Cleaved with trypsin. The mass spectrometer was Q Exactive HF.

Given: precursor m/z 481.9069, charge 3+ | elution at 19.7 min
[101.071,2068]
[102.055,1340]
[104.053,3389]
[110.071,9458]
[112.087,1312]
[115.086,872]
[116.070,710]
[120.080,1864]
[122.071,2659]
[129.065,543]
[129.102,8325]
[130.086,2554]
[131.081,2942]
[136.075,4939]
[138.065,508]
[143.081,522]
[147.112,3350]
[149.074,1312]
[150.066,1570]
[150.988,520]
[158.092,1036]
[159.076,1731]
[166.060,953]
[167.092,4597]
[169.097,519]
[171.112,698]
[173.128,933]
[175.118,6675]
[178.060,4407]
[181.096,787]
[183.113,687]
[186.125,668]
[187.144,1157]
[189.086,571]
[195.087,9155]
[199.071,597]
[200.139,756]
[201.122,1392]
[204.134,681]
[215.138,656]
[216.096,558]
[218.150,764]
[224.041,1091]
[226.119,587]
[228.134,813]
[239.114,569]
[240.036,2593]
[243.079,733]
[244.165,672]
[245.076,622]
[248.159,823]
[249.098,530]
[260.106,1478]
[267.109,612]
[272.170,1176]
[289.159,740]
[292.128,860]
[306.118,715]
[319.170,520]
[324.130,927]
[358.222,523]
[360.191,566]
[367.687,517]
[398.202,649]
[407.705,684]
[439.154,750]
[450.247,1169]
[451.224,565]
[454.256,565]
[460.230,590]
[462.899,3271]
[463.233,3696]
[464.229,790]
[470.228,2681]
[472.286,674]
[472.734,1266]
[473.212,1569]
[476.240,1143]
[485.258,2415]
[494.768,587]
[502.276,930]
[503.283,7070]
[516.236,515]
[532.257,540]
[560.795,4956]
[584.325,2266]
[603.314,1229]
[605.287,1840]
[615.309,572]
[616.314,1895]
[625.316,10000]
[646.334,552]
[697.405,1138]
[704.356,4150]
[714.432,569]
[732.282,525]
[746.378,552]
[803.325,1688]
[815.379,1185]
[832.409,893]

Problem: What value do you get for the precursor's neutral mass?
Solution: With 1.00728 as the proton mass, (m/z − 1.00728) × 3 = 1442.699 Da.

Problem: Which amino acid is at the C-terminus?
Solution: That is arginine (R).

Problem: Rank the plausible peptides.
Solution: GHEDYQLVGNRR
How sure: 99%

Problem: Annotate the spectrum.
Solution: {"y10++": 625.316, "imm(H)": 110.071, "b2": 195.087, "y8++": 503.283, "y1": 175.118, "y9++": 560.795, "imm(Y)": 136.075, "a2": 167.092, "y11+++ 13C": 463.233, "y11+++": 462.899, "y4-NH3": 485.258, "y5-NH3": 584.325, "imm(Q)": 101.071, "y10-H2O++": 616.314, "imm(E)": 102.055, "imm(R-NH3)": 112.087, "y6-NH3": 697.405, "y1-NH3": 158.092, "b3": 324.130, "int. YQ": 292.128, "b4": 439.154, "b3-H2O": 306.118, "int. ED": 245.076, "int. HE": 267.109, "y8-NH3++": 494.768, "int. HE-CO": 239.114, "y6": 714.432, "int. HE-H2O": 249.098}